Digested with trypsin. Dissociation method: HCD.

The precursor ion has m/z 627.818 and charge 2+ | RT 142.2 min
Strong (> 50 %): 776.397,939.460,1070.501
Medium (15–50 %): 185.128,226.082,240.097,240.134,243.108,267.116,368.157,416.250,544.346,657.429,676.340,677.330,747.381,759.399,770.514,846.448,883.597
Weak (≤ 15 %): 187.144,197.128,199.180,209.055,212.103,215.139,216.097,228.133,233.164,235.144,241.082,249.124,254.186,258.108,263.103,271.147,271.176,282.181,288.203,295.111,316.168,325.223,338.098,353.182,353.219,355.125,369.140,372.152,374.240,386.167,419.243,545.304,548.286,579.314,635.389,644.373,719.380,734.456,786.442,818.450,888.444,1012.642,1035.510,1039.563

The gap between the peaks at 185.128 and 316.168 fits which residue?
A residue mass of 131.040, that of methionine (M), matches the observed gap of 131.040.

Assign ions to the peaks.
185.128 b2 | 271.176 y2-17 | 288.203 y2 | 316.168 b3 | 419.243 y3 | 548.286 y4 | 677.330 y5 | 776.397 y6 | 939.460 y7 | 1070.501 y8

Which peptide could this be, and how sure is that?
ALMYVEEMLR
Confidence: near certain, 99%
Other candidates: n/a

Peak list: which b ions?
b2 and b3.

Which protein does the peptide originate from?
NAD-dependent epimerase/dehydratase domain-containing protein (CT0189, Q8KFY1), residues 140 to 149.